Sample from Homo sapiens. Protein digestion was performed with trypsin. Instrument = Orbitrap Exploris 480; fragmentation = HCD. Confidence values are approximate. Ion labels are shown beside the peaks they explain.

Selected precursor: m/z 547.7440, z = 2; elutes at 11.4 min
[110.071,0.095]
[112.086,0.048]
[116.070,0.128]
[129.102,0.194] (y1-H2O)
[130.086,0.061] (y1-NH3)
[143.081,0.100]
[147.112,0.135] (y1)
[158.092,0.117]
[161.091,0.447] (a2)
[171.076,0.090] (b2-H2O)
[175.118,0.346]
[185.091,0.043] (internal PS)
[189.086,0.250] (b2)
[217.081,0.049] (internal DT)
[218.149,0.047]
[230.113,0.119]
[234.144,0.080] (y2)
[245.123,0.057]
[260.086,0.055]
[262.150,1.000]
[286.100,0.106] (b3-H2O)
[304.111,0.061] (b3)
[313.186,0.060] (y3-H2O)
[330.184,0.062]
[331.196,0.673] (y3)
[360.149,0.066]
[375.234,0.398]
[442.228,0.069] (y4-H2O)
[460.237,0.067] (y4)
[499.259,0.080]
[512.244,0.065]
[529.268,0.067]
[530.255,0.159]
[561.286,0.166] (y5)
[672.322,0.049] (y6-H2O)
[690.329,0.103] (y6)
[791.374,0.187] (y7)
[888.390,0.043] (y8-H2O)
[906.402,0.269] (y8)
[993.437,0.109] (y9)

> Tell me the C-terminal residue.
K (lysine).

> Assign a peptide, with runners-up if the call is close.
TSDTETEPSK - almost certain

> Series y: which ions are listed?
y1, y2, y3, y4, y5, y6, y7, y8 and y9.

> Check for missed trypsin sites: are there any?
Missed sites: 0.